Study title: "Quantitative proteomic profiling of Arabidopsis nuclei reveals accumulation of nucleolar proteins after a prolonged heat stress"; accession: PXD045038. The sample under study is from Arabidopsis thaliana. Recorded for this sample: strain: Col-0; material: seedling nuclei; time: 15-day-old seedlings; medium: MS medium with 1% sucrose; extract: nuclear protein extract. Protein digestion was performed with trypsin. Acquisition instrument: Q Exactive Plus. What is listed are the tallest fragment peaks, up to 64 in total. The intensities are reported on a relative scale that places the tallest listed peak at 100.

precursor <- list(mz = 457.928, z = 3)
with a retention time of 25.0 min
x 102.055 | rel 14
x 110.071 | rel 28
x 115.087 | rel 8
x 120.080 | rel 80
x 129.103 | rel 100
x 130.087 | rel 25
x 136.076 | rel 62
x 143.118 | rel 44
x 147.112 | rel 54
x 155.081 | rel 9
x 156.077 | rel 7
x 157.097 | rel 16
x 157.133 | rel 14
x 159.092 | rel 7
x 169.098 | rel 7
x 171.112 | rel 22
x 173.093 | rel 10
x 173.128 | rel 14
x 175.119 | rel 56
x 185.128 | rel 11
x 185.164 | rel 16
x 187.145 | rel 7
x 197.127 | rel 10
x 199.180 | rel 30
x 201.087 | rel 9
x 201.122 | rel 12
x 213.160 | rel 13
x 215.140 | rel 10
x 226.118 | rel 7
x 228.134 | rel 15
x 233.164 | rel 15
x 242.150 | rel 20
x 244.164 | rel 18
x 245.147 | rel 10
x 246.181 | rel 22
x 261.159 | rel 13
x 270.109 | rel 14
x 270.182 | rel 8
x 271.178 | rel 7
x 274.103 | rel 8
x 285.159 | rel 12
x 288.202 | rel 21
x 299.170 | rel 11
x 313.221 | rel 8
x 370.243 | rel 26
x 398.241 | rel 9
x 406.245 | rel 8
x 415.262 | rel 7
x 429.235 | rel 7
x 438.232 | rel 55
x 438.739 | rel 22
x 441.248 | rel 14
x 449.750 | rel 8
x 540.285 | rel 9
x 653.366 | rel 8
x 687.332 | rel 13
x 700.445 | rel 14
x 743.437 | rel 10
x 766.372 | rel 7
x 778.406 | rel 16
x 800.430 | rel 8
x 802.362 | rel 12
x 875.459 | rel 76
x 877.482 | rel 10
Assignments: y1 +K = 147.112 | y3 +MK = 406.245 | y7 = 778.406 | y8 +P = 875.459 | y8++ = 438.232 | b2 +VG = 157.097 | b3 +I = 270.182 | b5 +AG = 398.241 | y1-NH3 = 130.087 | y8-H2O++ = 429.235 | a2 = 129.103 | a5 = 370.243 | int(AGV) = 228.134 | int(GIA) = 242.150 | int(PGD) = 270.109 | int(GDT) = 274.103 | int(GIAG) = 299.170
Candidates:
  VGIAGVPGDTVMKK, probability 0.99
Modifications: none
Molecular formula: C60H106N16O18S
Monoisotopic mass: 1370.7592 Da
Matched intensity: 37%
Bond coverage: 7 of 13
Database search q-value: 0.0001
Observed mass: 1370.762 Da